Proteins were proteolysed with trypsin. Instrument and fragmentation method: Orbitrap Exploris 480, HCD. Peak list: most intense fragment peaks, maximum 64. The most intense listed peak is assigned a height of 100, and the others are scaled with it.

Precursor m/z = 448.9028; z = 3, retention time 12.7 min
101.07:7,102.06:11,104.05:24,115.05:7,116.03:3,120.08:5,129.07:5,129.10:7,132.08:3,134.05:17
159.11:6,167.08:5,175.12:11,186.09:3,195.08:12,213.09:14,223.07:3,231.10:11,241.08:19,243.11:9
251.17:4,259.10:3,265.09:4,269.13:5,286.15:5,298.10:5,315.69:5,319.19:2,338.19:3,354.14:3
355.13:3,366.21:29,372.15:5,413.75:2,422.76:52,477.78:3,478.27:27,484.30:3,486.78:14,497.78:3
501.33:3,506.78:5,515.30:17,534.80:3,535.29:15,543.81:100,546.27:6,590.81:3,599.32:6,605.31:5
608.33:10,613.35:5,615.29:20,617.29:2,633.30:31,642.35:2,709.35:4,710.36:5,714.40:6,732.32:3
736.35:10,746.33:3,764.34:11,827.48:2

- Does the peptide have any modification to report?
  None to report.

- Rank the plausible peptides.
  EEGGQLTEAVRR (99%)

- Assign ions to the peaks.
  - 101.07: Q immonium
- 102.06: a1
- 115.05: int GG
- 175.12: y1
- 186.09: int GQ
- 231.10: a2
- 241.08: b2-H2O
- 243.11: int GGQ
- 251.17: y4++
- 259.10: b2
- 298.10: b3-H2O
- 315.69: y5++
- 355.13: b4-H2O
- 366.21: y6++
- 372.15: int EGGQ
- 413.75: y7-H2O++
- 422.76: y7++
- 477.78: y8-H2O++
- 478.27: y8-NH3++
- 484.30: y4-NH3
- 486.78: y8++
- 501.33: y4
- 506.78: y9-NH3++
- 515.30: y9++
- 534.80: y10-H2O++
- 535.29: y10-NH3++
- 543.81: y10++
- 599.32: y11-H2O++
- 608.33: y11++
- 613.35: y5-NH3
- 714.40: y6-NH3
- 827.48: y7-NH3

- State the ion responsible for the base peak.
  Peak at m/z 543.81, assigned y10++: the last 10 residues (GGQLTEAVRR), charge 2+.